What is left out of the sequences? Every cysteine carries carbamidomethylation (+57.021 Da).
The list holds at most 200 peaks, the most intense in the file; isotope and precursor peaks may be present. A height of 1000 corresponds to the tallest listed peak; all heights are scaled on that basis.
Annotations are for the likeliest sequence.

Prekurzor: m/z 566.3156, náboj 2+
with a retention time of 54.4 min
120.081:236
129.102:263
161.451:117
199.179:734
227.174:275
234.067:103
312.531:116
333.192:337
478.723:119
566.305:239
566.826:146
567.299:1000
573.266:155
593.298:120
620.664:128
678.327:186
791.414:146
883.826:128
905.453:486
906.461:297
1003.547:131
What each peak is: y2 at 333.192, y5 at 678.327, y6 at 791.414, y7 at 905.453, b2 at 227.174, y1-H2O at 129.102, a2 at 199.179, y7 M+1 at 906.461
Proposed peptides:
#1 ILNIDMVWK: near certain
PTMs: none; Chemical formula: C53H86N12O13S; Cleavages seen: 4 of 8; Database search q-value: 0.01; Measured neutral mass: 1130.617 Da

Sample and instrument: Sample: Caenorhabditis elegans. The sample: material: embryos; treatment: heat stress (26 °C); extract: GFP-Trap immunoprecipitation. Proteins were digested with trypsin. For these measurements the instrument was Orbitrap Exploris 480 and fragmentation was done by HCD.